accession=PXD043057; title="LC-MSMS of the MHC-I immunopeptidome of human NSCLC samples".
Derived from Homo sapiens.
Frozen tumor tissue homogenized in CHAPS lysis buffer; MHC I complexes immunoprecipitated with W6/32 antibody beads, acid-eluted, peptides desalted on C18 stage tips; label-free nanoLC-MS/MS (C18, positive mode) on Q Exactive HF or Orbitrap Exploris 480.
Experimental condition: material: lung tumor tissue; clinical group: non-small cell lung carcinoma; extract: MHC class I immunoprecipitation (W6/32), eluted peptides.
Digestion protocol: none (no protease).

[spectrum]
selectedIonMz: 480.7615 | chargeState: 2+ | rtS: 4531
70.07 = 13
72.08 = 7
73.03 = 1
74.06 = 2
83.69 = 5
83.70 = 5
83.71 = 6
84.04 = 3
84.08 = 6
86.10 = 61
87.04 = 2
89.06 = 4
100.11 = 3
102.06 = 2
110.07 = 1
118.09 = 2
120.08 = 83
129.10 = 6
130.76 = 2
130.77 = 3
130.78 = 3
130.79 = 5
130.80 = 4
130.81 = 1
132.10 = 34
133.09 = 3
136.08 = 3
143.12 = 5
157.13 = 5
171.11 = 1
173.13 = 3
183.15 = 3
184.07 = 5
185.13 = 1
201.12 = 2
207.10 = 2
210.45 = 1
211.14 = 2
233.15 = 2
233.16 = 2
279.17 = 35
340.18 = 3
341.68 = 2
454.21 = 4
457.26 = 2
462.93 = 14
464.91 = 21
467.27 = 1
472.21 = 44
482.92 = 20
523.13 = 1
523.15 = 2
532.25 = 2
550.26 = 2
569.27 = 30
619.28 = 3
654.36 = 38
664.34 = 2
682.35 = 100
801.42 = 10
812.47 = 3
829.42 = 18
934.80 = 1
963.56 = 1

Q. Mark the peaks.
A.
70.07,Imm-P
84.04,Imm-E-H2O
86.10,Imm-L/I
102.06,a1
120.08,Imm-F
132.10,y1
183.15,PL-CO internal
211.14,PL internal
279.17,y2
341.68,b6^2
454.21,b4-H2O
472.21,b4
569.27,b5
654.36,a6
664.34,b6-H2O
682.35,b6
801.42,a7
829.42,b7

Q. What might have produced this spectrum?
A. ERADPLFL
Confidence in the match: 90%
Runners-up: none

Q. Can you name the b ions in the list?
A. b4, b5, b6 and b7.

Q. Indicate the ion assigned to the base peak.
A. The ion b6 gives the peak at m/z 682.35; it corresponds to the first 6 residues (ERADPL), charge 1+.